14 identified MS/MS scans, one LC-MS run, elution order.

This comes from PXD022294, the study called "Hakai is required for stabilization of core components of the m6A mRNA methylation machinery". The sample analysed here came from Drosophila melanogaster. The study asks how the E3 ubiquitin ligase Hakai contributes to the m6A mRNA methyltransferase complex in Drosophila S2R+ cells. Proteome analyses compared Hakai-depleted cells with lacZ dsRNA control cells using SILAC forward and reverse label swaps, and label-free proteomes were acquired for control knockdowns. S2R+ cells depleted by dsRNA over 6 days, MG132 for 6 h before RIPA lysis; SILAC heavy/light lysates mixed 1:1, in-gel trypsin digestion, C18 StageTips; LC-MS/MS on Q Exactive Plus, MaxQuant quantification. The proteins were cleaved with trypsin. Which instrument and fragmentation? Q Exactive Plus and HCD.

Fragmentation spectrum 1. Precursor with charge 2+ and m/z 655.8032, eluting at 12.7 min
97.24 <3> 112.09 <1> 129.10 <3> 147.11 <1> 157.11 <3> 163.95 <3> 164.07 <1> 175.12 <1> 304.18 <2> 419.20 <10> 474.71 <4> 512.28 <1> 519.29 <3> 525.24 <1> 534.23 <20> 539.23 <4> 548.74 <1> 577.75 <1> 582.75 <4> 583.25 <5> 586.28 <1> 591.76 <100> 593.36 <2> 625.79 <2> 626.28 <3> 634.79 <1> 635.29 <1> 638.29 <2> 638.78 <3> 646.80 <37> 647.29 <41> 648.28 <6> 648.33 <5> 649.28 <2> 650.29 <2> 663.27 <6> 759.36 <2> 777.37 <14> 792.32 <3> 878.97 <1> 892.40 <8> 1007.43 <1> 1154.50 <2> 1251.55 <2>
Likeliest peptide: RFDDEERESK
Probability: 99%
Calculated mass: 1309.5899 Da | Stretches of unproven order: none
Identified fragments:
647.29	precursor-NH3^2+
646.80	precursor-H2O^2+
534.23	b4
777.37	y6
419.20	b3
892.40	y7
663.27	b5
648.33	y5
582.75	b9^2+
539.23	b8^2+
474.71	b7^2+
519.29	y4
792.32	b6
129.10	y1-H2O
304.18	b2
1154.50	y9
759.36	y6-H2O
147.11	y1
577.75	y9^2+
1007.43	y8
112.09	R-NH3 immonium

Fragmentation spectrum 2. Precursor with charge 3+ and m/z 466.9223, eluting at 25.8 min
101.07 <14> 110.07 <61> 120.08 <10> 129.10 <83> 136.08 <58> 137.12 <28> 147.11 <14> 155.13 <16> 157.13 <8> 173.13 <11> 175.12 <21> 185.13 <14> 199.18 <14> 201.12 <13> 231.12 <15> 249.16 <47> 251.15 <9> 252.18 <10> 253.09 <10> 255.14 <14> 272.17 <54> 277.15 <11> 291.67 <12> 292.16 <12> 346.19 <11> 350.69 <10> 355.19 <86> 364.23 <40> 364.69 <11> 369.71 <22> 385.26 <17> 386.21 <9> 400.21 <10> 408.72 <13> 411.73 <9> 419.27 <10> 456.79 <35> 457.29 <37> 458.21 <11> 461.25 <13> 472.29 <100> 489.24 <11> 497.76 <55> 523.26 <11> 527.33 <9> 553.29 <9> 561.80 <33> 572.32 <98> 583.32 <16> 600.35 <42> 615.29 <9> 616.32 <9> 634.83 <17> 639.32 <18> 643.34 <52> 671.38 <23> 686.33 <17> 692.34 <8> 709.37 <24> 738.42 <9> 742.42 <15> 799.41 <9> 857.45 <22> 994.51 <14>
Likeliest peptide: IYKHDAAQSLPR
Probability: 99%
Calculated mass: 1397.7415 Da | Stretches of unproven order: none
Identified fragments:
472.29	y4
110.07	H immonium
136.08	Y immonium
497.76	y9^2+
272.17	y2
643.34	y11^2+
249.16	a2
600.35	y5
561.80	y10^2+
671.38	y6
857.45	y8
175.12	y1
385.26	y3
634.83	y11-NH3^2+
583.32	y5-NH3
742.42	y7
255.14	y2-NH3
101.07	Q immonium
994.51	y9
201.12	int SL
461.25	precursor-NH3^3+
292.16	y5-NH3^2+
291.67	y5-H2O^2+
364.69	b6^2+
277.15	b2
489.24	y9-NH3^2+
173.13	int SL-CO
253.09	int HD
400.21	b7^2+
799.41	b7
553.29	y10-NH3^2+

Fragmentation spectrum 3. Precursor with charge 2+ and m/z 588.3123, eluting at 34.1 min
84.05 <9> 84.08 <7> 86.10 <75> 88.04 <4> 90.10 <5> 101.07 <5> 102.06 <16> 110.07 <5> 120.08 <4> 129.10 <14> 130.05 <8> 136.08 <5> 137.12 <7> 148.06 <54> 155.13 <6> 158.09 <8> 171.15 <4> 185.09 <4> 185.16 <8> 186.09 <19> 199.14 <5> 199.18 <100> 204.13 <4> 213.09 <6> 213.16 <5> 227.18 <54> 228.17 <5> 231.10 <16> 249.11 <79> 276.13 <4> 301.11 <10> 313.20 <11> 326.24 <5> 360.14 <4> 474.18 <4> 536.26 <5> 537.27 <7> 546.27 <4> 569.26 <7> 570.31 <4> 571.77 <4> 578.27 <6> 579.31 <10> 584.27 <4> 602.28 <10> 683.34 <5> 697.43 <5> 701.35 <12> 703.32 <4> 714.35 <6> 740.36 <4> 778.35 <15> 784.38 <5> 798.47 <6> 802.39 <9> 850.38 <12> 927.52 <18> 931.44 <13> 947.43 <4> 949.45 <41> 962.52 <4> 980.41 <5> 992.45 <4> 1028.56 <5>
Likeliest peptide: LIVKNETETE
Probability: 99%
Calculated mass: 1174.6081 Da | Stretches of unproven order: K4-E6
Identified fragments:
199.18	a2
249.11	y2
86.10	L/I immonium
148.06	y1
227.18	b2
949.45	y8
927.52	b8
231.10	y2-H2O
102.06	E immonium
931.44	y8-H2O
850.38	y7
579.31	precursor-H2O^2+
84.05	E-H2O immonium
130.05	y1-H2O
185.16	int IV-CO
84.08	K-NH3 immonium
798.47	b7
213.16	int IV
697.43	b6
228.17	int VK
326.24	b3
1028.56	b9
360.14	y3-H2O
474.18	int NETE

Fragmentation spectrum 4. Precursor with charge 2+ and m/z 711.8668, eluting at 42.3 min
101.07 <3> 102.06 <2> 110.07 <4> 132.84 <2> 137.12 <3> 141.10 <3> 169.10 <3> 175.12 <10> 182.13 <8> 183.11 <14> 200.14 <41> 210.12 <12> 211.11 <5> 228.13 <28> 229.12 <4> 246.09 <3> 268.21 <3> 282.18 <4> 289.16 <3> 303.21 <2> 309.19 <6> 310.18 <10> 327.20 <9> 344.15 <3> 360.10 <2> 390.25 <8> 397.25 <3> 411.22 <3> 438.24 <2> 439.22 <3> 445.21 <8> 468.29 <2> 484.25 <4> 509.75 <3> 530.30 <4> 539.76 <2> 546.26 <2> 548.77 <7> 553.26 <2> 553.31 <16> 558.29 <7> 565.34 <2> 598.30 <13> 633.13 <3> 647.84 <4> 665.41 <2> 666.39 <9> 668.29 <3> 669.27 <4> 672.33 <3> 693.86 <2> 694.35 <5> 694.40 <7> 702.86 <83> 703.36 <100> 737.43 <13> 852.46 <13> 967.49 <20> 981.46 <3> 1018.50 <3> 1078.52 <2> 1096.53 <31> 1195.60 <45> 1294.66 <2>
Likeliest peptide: QVVEDDAIYSKR
Probability: 99%
Calculated mass: 1421.7151 Da | Stretches of unproven order: none
Identified fragments:
703.36	precursor-NH3^2+
702.86	precursor-H2O^2+
1195.60	y10
200.14	a2
1096.53	y9
228.13	b2
967.49	y8
553.31	y4
737.43	y6
598.30	y10^2+
852.46	y7
210.12	b2-H2O
175.12	y1
310.18	b3-NH3
666.39	y5
327.20	b3
390.25	y3
548.77	y9^2+
309.19	b3-H2O
211.11	b2-NH3
229.12	int VE
647.84	y11^2+
484.25	y8^2+
669.27	b6-NH3
101.07	a1
344.15	int VED
668.29	b6-H2O
439.22	b4-NH3
360.10	int EDD
539.76	y9-H2O^2+
303.21	y2
438.24	b4-H2O
1294.66	y11
1078.52	y9-H2O
102.06	E immonium
553.26	b5-H2O

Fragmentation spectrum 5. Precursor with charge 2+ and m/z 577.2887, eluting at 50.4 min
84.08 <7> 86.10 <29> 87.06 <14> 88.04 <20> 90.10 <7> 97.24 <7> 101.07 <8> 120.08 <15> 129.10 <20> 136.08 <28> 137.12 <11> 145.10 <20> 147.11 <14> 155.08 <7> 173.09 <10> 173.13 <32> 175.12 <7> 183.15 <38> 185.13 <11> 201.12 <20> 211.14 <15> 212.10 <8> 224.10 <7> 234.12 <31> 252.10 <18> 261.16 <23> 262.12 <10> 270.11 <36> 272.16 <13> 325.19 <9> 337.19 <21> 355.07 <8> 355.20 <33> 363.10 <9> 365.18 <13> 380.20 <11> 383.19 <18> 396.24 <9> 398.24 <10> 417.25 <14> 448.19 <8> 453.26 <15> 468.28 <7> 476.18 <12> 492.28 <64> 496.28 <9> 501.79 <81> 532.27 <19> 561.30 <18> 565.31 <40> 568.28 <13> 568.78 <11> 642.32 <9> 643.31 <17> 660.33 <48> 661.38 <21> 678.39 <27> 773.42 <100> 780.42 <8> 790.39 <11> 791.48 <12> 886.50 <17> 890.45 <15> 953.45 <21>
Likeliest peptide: TVYSSGMPVGR
Probability: 90%
Calculated mass: 1152.5597 Da | Stretches of unproven order: T1-V2, S4-G10
Identified fragments:
173.13	a2
136.08	Y immonium
953.45	y9
201.12	b2
568.28	precursor-H2O^2+
790.39	y8
568.78	precursor-NH3^2+
175.12	y1

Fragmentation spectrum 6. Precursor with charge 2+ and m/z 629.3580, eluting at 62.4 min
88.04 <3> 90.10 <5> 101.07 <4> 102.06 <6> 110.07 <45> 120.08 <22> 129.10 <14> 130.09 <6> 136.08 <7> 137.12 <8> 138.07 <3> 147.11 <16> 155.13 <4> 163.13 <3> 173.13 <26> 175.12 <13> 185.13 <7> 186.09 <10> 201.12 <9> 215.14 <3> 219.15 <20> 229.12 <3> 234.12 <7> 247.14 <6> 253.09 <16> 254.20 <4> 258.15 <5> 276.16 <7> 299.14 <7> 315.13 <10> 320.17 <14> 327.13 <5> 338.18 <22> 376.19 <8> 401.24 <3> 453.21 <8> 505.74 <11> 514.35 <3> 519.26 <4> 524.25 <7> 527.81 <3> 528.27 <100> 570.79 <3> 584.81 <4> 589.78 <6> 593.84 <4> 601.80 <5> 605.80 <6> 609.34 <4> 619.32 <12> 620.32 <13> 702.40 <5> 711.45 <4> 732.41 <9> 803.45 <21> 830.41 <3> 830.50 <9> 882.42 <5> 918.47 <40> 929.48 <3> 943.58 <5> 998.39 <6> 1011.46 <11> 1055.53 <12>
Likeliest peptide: ANELKELALEK
Probability: 90%
Calculated mass: 1256.6976 Da | Stretches of unproven order: E6-L9
Identified fragments:
147.11	y1
129.10	y1-H2O
315.13	b3
186.09	b2
830.50	y7
276.16	y2
130.09	y1-NH3
102.06	E immonium
943.58	y8
258.15	y2-H2O
702.40	y6
593.84	y10^2+
527.81	y9-H2O^2+

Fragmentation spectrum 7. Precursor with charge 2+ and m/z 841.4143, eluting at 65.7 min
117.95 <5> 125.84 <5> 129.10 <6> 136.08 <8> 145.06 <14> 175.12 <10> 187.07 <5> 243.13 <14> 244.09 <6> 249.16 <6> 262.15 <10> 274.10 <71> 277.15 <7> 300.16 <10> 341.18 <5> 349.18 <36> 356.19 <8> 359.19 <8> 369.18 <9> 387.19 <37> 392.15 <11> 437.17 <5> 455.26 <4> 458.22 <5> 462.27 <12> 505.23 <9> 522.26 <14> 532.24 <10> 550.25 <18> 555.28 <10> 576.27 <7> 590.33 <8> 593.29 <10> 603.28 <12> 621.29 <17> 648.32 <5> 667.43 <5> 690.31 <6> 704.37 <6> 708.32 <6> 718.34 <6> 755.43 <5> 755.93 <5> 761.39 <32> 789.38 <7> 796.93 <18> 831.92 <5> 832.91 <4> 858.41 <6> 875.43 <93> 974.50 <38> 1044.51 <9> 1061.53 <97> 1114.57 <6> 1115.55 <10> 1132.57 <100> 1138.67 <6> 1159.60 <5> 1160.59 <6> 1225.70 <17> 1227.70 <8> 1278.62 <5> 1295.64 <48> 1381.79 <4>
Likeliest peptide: SGELYASVNGNQISSR
Probability: 99%
Calculated mass: 1680.8067 Da | Stretches of unproven order: S1-G2
Identified fragments:
1132.57	y11
1061.53	y10
875.43	y8
274.10	b3
1295.64	y12
974.50	y9
387.19	b4
349.18	y3
761.39	y7
550.25	b5
621.29	b6
522.26	a5
243.13	int EL
145.06	b2
462.27	y4
603.28	b6-H2O
262.15	y2
532.24	b5-H2O
175.12	y1
300.16	int GEL
1115.55	y11-NH3
593.29	a6
369.18	b4-H2O
1044.51	y10-NH3
136.08	Y immonium
359.19	a4
590.33	y5
356.19	int NQI
277.15	int LY
789.38	b8-H2O
704.37	y6
249.16	int LY-CO
858.41	y8-NH3
708.32	b7
690.31	b7-H2O
1114.57	y11-H2O
1278.62	y12-NH3
648.32	y12^2+
187.07	int GE

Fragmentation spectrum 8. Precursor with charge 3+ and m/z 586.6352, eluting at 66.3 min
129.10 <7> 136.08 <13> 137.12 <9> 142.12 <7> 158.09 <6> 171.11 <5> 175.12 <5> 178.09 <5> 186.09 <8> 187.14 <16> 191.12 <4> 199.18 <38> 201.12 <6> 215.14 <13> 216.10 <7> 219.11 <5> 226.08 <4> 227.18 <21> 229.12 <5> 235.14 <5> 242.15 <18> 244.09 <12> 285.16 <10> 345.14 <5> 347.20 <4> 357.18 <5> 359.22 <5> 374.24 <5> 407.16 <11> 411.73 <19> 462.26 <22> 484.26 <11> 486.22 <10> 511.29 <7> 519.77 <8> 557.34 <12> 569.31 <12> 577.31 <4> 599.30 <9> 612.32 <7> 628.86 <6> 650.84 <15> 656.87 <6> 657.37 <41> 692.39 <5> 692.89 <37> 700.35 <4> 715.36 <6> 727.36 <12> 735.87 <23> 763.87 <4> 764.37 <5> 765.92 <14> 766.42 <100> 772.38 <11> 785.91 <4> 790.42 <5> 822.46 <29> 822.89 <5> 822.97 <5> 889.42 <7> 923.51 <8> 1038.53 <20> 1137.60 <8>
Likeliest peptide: LTNEYVDTPLQHATR
Probability: 99%
Calculated mass: 1756.8744 Da | Stretches of unproven order: L1-T2, P9-L10, A13-T14
Identified fragments:
822.46	y7
462.26	y8^2+
1038.53	y9
411.73	y7^2+
187.14	a2
650.84	y11^2+
215.14	b2
136.08	Y immonium
569.31	y10^2+
772.38	y13^2+
407.16	int NEY
484.26	y4
1137.60	y10
519.77	y9^2+
923.51	y8
612.32	y5
715.36	y12^2+
158.09	y1-NH3
764.37	y13-NH3^2+ M+1
175.12	y1
345.14	int TNE
763.87	y13-NH3^2+
347.20	y3

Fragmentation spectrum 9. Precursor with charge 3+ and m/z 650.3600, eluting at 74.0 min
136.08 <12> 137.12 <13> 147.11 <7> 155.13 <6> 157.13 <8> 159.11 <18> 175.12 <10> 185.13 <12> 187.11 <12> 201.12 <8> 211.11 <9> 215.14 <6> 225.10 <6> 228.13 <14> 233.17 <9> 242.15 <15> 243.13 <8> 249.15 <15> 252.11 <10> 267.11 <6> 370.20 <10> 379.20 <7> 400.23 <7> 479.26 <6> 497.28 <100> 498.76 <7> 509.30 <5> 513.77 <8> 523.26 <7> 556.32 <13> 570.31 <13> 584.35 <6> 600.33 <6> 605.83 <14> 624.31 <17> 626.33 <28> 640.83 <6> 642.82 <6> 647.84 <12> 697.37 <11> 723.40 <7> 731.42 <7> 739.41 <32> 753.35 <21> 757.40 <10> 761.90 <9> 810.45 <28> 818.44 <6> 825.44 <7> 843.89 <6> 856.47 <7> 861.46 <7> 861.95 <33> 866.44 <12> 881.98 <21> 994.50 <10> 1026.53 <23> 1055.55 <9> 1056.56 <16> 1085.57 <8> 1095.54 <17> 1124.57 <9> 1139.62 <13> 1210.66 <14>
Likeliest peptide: SVLQRPSGGSGLALEPPQR
Probability: 99%
Calculated mass: 1948.0490 Da | Stretches of unproven order: S1-V2, L3-R5, P6-G11, P17-Q18
Identified fragments:
497.28	y4
739.41	y6
810.45	y7
626.33	y5
1026.53	b11
881.98	y17^2+
159.11	a2
242.15	int LQ
249.15	y4^2+
1210.66	b13
605.83	b13^2+
570.31	b12^2+
1139.62	b12
187.11	b2
185.13	int LA
175.12	y1
513.77	b11^2+
243.13	int LE
157.13	int LA-CO
400.23	y3
584.35	b5
215.14	int LE-CO

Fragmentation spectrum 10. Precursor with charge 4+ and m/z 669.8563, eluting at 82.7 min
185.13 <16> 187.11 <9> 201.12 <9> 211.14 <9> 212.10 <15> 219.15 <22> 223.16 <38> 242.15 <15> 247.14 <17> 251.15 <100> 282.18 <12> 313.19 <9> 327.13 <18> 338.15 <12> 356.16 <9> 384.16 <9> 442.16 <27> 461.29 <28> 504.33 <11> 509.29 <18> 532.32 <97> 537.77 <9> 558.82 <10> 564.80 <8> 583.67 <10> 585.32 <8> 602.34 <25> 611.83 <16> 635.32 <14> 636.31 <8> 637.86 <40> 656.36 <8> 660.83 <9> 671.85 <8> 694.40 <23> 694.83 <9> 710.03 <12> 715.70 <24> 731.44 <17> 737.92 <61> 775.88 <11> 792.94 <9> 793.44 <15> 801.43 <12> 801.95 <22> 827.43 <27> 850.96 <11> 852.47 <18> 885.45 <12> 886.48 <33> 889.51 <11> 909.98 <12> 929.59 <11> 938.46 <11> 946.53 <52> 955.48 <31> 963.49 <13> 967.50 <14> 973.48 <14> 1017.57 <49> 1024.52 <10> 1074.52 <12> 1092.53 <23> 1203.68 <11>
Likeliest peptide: HLPIAPNDDTQSLASVAGGTGAAGTVKK
Probability: 99%
Calculated mass: 2675.3879 Da | Stretches of unproven order: H1-L2, P3-I4, G19-T20, G21-K28
Identified fragments:
251.15	b2
532.32	b5
737.92	y17^2+
946.53	y11
1017.57	y12
637.86	y15^2+
223.16	a2
461.29	b4
442.16	int PNDD
602.34	y14^2+
715.70	y23^3+
694.40	y16^2+
1092.53	b24-H2O^2+
801.95	y18^2+
327.13	int PND
852.47	y19^2+
509.29	y12^2+
731.44	y8
185.13	int IA
212.10	int PN
793.44	y18-NH3^2+
967.50	y21^2+
973.48	b9
909.98	y20^2+
1074.52	b10
282.18	int PIA
885.45	b18-H2O^2+
889.51	y10
504.33	a5
1203.68	y14
558.82	y13^2+
1024.52	y22^2+
537.77	b10^2+
792.94	y18-H2O^2+
201.12	int SL
211.14	int LP
187.11	int SV
636.31	b12-H2O^2+

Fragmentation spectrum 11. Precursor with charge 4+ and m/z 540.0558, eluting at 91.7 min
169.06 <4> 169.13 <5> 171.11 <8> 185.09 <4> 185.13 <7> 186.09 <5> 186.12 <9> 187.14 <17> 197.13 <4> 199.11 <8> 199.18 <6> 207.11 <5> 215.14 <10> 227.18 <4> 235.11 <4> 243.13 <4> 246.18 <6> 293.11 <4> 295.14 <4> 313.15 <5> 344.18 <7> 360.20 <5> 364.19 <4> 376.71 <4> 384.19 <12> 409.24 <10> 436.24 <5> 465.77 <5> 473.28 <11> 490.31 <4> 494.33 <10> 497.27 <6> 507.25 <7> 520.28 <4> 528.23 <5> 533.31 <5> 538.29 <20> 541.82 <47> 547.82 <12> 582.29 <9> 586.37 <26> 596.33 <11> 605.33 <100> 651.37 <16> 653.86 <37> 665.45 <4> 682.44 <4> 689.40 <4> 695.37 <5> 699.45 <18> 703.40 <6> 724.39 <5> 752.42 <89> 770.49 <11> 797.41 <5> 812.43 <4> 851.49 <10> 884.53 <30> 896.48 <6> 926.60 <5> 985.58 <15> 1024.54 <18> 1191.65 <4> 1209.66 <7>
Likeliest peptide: GKGAVLRPSLDDPVTIEYVK
Probability: 99%
Calculated mass: 2156.1841 Da | Stretches of unproven order: G1-K2, G3-R7, P8-L10, V19-K20
Identified fragments:
605.33	b12^2+
752.42	y6
653.86	b13^2+
538.29	y4
187.14	int TI-CO
651.37	y5
547.82	b11^2+
596.33	b12-H2O^2+
215.14	int TI
851.49	y7
409.24	y3
186.12	b2
171.11	int AV
344.18	int TIE
507.25	int TIEY
1209.66	b12
246.18	y2
703.40	b14^2+
528.23	int PSLDD
436.24	b13^3+
169.13	int PV-CO
465.77	y8-H2O^2+
520.28	y4-H2O
490.31	b10^2+
185.09	int PS
1191.65	b12-H2O
682.44	b7
243.13	int IE
376.71	y6^2+
293.11	int EY
197.13	int PV

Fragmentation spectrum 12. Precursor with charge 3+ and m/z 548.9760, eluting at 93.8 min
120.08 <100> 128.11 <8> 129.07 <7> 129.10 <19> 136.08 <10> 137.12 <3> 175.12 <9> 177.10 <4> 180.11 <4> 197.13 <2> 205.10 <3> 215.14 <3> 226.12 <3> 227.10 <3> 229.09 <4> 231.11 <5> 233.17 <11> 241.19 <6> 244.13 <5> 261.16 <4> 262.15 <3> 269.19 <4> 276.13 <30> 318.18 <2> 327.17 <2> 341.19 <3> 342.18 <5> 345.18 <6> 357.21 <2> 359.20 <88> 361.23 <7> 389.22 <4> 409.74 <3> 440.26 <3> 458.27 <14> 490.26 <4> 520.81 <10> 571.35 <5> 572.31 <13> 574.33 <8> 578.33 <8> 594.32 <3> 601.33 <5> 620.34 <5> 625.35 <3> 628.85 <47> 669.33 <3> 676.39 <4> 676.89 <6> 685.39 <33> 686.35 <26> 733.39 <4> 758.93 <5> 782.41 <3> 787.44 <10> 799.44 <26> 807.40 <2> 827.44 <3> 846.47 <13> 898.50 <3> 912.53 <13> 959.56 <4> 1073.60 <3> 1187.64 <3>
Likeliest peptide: AGFLTDKIINNVPSR
Probability: 99%
Calculated mass: 1643.8995 Da | Stretches of unproven order: none
Identified fragments:
120.08	F immonium
359.20	y3
628.85	y11^2+
685.39	y12^2+
276.13	b3
799.44	y7
686.35	y6
458.27	y4
912.53	y8
572.31	y5
846.47	b8
233.17	int FL-CO
520.81	y9^2+
787.44	y14^2+
175.12	y1
578.33	y10^2+
129.07	b2
361.23	a4
676.89	y12-NH3^2+
345.18	int TDK
758.93	y13^2+
342.18	y3-NH3
244.13	int DK
620.34	y11-NH3^2+
261.16	int FL
389.22	b4
676.39	y12-H2O^2+
733.39	b7
180.11	y3^2+
229.09	int NN
959.56	b9
177.10	int GF-CO
490.26	b5
341.19	y3-H2O
782.41	y7-NH3
1187.64	b11
262.15	y2
669.33	y6-NH3
215.14	int LT
1073.60	b10
205.10	int GF
594.32	b11^2+
318.18	int GFL
327.17	int TDK-H2O
357.21	int DKI
197.13	int VP

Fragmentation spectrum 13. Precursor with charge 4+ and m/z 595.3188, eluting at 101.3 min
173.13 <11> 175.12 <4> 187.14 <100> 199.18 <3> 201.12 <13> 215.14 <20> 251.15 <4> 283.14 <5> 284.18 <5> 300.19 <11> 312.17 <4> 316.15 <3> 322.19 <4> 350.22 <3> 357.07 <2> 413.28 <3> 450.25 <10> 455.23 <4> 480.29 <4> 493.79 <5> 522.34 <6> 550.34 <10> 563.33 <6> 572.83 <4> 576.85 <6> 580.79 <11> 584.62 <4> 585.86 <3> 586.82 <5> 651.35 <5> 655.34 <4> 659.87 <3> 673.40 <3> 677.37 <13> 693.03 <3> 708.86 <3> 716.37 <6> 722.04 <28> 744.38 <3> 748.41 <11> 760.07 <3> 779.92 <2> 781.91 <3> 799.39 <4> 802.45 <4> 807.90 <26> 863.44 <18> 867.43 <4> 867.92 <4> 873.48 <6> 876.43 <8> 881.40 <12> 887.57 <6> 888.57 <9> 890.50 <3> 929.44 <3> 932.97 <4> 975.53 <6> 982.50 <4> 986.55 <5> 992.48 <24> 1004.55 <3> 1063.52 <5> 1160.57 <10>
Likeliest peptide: TLSIVLHPDKNPAEDANIQFR
Probability: 99%
Calculated mass: 2377.2390 Da | Stretches of unproven order: T1-L2, P8-N11
Identified fragments:
187.14	a2
722.04	y19^3+
807.90	y14^2+
992.48	y8
215.14	b2
863.44	y7
201.12	int LS
677.37	y5
580.79	y10^2+
300.19	int SIV
748.41	y6
173.13	int LS-CO
1160.57	y10
450.25	y3
876.43	y15^2+
563.33	y4
1063.52	y9
283.14	int NPA
455.23	int PDKN
867.92	y15-NH3^2+
982.50	y17^2+
799.39	y14-NH3^2+
584.62	y15^3+
322.19	y2
932.97	y16^2+
655.34	y17^3+
251.15	int LH
175.12	y1
413.28	int LSIV
350.22	int VLH
693.03	y18^3+

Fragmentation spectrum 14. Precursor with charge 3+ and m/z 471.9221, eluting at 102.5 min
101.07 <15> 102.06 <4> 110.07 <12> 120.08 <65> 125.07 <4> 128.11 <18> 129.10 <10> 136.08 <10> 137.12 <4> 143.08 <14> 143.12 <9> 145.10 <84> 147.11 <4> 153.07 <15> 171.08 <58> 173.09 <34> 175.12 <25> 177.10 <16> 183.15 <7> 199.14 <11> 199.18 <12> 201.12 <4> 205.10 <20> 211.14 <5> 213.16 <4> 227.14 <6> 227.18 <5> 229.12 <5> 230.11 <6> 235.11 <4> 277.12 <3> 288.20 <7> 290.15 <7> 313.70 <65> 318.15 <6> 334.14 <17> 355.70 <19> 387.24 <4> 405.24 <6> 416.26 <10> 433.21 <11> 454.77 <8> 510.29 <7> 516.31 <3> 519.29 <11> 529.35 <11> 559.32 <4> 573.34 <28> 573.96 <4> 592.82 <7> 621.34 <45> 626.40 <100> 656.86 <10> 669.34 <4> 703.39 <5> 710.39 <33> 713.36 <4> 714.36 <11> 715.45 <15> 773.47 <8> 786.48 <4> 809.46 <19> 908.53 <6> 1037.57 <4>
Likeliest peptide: TAGFEVVHGLLDR
Probability: 99%
Calculated mass: 1412.7412 Da | Stretches of unproven order: none
Identified fragments:
145.10	a2
120.08	F immonium
621.34	y11^2+
173.09	b2
710.39	y6
573.34	y5
175.12	y1
205.10	int GF
809.46	y7
355.70	y6^2+
334.14	int GFE
177.10	int GF-CO
110.07	H immonium
199.18	int LL-CO
519.29	y9^2+
433.21	int GFEV
199.14	int VV
656.86	y12^2+
454.77	y8^2+
592.82	y10^2+
290.15	y2
510.29	y9-H2O^2+
405.24	y7^2+
908.53	y8
230.11	b3
227.18	int LL
229.12	int EV
201.12	int EV-CO
102.06	E immonium
1037.57	y9
516.31	y4
277.12	int FE